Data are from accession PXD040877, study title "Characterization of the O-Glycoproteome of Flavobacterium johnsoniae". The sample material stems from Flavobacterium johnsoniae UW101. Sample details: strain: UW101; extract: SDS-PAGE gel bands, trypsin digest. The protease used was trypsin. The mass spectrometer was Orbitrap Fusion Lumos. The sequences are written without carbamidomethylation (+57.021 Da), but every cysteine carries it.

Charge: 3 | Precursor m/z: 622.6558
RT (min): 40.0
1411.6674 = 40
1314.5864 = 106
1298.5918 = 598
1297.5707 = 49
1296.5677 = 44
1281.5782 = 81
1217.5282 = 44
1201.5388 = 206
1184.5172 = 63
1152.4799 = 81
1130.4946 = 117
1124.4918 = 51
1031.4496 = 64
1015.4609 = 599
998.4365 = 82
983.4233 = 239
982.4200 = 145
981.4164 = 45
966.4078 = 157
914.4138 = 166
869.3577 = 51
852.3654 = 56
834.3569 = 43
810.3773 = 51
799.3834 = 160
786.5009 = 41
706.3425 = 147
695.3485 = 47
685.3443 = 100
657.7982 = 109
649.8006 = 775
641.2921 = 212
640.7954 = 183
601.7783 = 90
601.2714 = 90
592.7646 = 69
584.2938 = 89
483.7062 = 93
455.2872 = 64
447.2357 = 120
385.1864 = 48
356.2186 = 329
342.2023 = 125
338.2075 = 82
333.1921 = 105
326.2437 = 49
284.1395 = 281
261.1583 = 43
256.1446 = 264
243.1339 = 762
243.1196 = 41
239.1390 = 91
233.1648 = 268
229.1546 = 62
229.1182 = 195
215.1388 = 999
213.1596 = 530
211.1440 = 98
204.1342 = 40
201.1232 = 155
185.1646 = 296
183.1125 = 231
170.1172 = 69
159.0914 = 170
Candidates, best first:
1) VE[+14.0157]LVLPWTDNTHNWK [45%]
2) VE[+14.0157]IVLPWTDNTHNWK [45%]
Neutral mass: 1864.946 Da
Matched peaks (top candidate): 333.1921 y(2); 447.2357 y(3); 584.2938 y(4); 685.3443 y(5); 799.3834 y(6); 914.4138 y(7); 1015.4609 y(8); 1201.5388 y(9); 601.2714 y(9)++; 1298.5918 y(10); 649.8006 y(10)++; 1411.6674 y(11); 706.3425 y(11)++; 243.1339 b(2); 356.2186 b(3); 455.2872 b(4); 284.1395 y(4)-NH3++; 998.4365 y(8)-NH3; 1184.5172 y(9)-NH3; 592.7646 y(9)-NH3++; 640.7954 y(10)-H2O++; 641.2921 y(10)-NH3++; 338.2075 b(3)-H2O; 215.1388 a(2); 185.1646 int. LV-CO; 211.1440 int. LP; 213.1596 int. LV; 326.2437 int. LVL; 385.1864 int. PWT; 159.0914 imm W; 601.7783 y(9)++ 13C